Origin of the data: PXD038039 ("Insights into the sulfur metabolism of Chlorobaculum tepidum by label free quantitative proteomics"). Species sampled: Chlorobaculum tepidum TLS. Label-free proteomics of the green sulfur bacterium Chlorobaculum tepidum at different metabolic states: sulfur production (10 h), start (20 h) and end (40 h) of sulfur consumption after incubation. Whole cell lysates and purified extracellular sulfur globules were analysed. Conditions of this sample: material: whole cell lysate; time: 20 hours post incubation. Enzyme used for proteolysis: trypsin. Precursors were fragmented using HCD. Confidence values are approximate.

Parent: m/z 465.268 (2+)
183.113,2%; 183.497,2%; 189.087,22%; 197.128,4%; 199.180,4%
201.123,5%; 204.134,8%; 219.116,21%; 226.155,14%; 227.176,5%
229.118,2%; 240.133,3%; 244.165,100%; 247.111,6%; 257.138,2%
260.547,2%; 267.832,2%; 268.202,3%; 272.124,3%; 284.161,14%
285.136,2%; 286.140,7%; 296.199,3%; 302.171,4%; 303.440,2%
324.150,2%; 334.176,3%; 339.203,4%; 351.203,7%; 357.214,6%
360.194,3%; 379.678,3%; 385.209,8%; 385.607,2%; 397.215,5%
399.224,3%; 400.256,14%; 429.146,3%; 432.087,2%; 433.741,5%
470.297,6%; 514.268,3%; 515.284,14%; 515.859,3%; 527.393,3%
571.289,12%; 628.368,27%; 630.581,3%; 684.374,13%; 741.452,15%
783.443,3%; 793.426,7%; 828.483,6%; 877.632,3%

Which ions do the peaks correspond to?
[(244.165, "y2"), (400.256, "y4"), (515.284, "y5"), (628.368, "y6"), (741.452, "y7"), (828.483, "y8"), (189.087, "b2"), (302.171, "b3"), (226.155, "y2-H2O"), (284.161, "b3-H2O"), (183.113, "internal SL-H2O"), (197.128, "internal VP"), (199.180, "internal LL-CO"), (201.123, "internal SL"), (227.176, "internal LL"), (229.118, "internal LD"), (272.124, "internal DGV"), (286.140, "internal LDG"), (385.209, "internal LDGV"), (399.224, "internal LLDG")]

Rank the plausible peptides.
TSLLDGVPK
Estimated probability: 0.99
Probable co-eluting peptide: M[+15.9949]VLGYFGK/2 at m/z 465.74, with y2 204.134, b2 247.111, y3 351.203, b3 360.194, y4 514.268, y5 571.289, y6 684.374, y7 783.443